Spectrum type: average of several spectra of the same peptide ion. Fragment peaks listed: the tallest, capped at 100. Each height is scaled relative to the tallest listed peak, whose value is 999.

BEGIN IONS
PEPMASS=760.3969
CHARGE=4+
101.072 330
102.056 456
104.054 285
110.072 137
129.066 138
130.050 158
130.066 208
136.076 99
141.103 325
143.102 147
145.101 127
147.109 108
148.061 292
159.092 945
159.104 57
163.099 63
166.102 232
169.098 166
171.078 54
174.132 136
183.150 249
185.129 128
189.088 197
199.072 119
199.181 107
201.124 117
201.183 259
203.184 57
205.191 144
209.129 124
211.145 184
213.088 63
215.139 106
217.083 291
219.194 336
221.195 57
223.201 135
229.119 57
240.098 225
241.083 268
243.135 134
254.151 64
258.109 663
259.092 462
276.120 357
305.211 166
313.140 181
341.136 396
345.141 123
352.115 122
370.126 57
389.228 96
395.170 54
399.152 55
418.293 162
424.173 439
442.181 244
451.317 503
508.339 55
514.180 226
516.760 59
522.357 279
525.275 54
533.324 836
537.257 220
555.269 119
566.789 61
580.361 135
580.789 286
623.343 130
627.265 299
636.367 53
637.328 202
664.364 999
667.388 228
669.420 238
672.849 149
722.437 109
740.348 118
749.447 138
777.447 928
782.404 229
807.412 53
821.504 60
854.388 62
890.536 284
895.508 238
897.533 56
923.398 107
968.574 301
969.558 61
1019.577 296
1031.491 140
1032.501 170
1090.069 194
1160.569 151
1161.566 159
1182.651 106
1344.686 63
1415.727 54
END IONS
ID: [iTRAQ8plex]-LDMLIEPIIQEHQADQLAALSEQE
How sure: 90%
Modifications: an iTRAQ 8-plex tag on the N-terminus | Molecular formula: C125[13C]7H216N33[15N]O45S | Calculated mass: 3037.5585 Da | Protein's organism: Escherichia coli | Order taken from the database: P7-Q16, L17-E22
Interpreted peaks:
y1: 148.061
y2: 276.120
b1: 418.293
b2: 533.324
b3: 664.364
b4: 777.447
b5: 890.536
b6: 1019.577
b16++: 1090.069
y1-H2O: 130.050
y2-H2O: 258.109
y2-NH3: 259.092
a3: 636.367
a4: 749.447
internal-SEQ: 345.141
internal-QEH: 395.170
Imm-Q: 101.072
Imm-E: 102.056
Imm-M: 104.054
Imm-H: 110.072
whole tag: 305.211

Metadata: The sample was prepared from Escherichia coli. Note that fragmentation was by HCD.